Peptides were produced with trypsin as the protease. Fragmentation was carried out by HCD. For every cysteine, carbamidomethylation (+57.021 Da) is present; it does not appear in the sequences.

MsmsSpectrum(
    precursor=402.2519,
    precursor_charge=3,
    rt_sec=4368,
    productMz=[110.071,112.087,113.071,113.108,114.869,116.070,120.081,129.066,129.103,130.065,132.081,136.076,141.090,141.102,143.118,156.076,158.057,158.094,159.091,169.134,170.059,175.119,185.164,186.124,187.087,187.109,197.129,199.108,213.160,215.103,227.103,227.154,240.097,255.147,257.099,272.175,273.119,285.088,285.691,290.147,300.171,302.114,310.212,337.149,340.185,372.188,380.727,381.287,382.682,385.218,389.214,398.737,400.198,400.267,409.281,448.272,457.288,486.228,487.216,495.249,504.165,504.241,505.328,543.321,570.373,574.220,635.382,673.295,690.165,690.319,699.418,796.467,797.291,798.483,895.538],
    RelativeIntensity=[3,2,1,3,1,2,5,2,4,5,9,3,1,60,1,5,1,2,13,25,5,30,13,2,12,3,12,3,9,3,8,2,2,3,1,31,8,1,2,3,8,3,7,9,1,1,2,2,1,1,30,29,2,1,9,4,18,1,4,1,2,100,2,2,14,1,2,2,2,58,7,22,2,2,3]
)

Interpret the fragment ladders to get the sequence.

Converting the precursor at m/z 402.2519 (3+) to neutral mass gives 1203.734 Da.

y ladder, read from the C-terminal end, beginning with water plus a proton (19.018):
y1 175.119: +156.101 = R
y2 272.175: +97.056 = P
y3 400.267: +128.092 = K
y4 457.288: +57.021 = G
y5 570.373: +113.085 = L/I
y6 699.418: +129.045 = E
y7 796.467: +97.049 = P
y8 895.538: +99.071 = V
Remainder from the last y ion to MH+: 309.20 = a gap of unknown composition

Stepping through the b ions from the N-terminus, beginning from a proton (1.007):
b2 197.129: +196.122 = a gap (could be P + V, in either order)
b3 310.212: +113.083 = L/I
b4 409.281: +99.069 = V
b6 635.382: +226.101 = a gap (could be E + P, in either order)

That gives <196.122>LVPELGKPR; these steps do not settle the rest. I and L are not distinguished.

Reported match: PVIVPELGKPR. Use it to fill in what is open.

196.122: PV, 196.121 by calculation
Peptide mass: 1203.734 Da (calculated).

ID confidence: firm
Peak annotations:
y1 +R 175.119
y2 +P 272.175
y3 +K 400.267
y4 +G 457.288
y5 +L 570.373
y5^2 285.691
y6 +E 699.418
y7 +P 796.467
y7^2 398.737
y8 +V 895.538
y8^2 448.272
b2 +PV 197.129
b3 +I 310.212
b4 +V 409.281
b6 +PE 635.382
y1-NH3 158.094
y2-NH3 255.147
a2 169.134
a4 381.287
int PEL 340.185
imm(R-NH3) 112.087